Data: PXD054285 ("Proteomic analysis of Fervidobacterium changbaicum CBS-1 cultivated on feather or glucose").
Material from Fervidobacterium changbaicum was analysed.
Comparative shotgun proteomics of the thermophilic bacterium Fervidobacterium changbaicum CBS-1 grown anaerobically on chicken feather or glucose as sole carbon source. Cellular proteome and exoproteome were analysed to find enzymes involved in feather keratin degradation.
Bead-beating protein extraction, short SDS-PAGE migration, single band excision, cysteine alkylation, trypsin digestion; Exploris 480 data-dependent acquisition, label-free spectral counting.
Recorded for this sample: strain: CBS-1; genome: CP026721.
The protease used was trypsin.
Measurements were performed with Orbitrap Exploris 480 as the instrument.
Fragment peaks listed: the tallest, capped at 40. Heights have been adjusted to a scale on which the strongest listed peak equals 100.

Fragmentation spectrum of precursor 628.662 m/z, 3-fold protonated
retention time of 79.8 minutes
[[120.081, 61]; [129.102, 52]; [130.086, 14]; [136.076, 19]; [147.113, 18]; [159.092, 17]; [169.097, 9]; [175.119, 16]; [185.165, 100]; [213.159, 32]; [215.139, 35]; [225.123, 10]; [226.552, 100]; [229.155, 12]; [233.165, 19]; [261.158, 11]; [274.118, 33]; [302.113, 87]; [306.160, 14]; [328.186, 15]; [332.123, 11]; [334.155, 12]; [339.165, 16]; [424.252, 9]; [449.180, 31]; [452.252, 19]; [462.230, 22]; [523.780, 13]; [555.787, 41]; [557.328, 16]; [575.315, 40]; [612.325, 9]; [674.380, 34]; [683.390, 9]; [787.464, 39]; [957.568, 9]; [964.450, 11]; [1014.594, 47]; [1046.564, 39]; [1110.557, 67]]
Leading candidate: LVDWFIPATM[Oxidation]HPDVVK (90%)
Modifications: oxidation on M10
Share of listed intensity explained: 46%
Cleavages seen: 6 of 15
Protein match: Carbohydrate ABC transporter substrate-binding protein (CBS1_00525, A0ABX5QPJ0)
Protein positions: 349-364
Species: Fervidobacterium changbaicum
Precursor neutral mass: 1882.964 Da
Order not shown by the fragments: L1-V2, W4-F5, P7-H11, P12-V15
Peaks accounted for: 120.081 -> immonium F, 129.102 -> y1-H2O, 130.086 -> y1-NH3, 147.113 -> y1, 159.092 -> immonium W, 185.165 -> a2, 213.159 -> b2, 229.155 -> y2-NH3, 328.186 -> b3, 449.180 -> int(DWF), 523.780 -> y10-CH4SO++, 555.787 -> y10++, 557.328 -> y5, 612.325 -> y11++, 1046.564 -> y10-CH4SO, 1110.557 -> y10